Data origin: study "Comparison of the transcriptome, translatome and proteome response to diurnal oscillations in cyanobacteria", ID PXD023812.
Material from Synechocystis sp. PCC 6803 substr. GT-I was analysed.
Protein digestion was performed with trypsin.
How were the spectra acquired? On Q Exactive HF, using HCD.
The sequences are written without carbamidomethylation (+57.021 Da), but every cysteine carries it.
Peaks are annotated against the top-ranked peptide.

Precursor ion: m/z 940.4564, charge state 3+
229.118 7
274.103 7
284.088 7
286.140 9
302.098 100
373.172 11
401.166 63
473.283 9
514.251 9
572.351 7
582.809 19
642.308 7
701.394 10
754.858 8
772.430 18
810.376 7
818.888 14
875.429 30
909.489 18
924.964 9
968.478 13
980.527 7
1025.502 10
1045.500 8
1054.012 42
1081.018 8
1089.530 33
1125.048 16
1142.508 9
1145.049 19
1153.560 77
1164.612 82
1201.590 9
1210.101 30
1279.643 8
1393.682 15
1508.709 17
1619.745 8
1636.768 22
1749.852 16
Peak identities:
473.283  y4
572.351  y5 +V
701.394  y6 +E
772.430  y7 +A
909.489  y8 +H
980.527  y9 +A
1164.612  y11 +PS
582.809  y11++
1279.643  y12 +D
1393.682  y13 +N
1508.709  y14 +D
754.858  y14++
1636.768  y15 +Q
818.888  y15++
1749.852  y16 +I
875.429  y16++
924.964  y17++ +V
968.478  y18++ +S
1025.502  y19++ +N
1054.012  y20++ +G
1089.530  y21++ +A
1125.048  y22++ +A
1153.560  y23++ +G
1210.101  y24++ +I
302.098  b3 +DGE
401.166  b4 +V
514.251  b5 +I
642.308  b7 +GA
1619.745  y15-NH3
810.376  y15-NH3++
1045.500  y20-NH3++
1081.018  y21-NH3++
1145.049  y23-NH3++
1201.590  y24-NH3++
284.088  b3-H2O
274.103  a3
373.172  a4
229.118  int. EV
286.140  int. GEV
Best match: DGEVIGAAGNSVIQDNDPSAHAEVNAIR [confident, 99%]
Formula: C116H187N37O45; Theoretical neutral mass: 2818.3482 Da; Cleavages seen: 21 of 27; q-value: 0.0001; Protein: Sll0051 protein (sll0051, Q55162); Location: 37-64; Residues the ladder does not order: D1-E3, P18-S19, N25-R28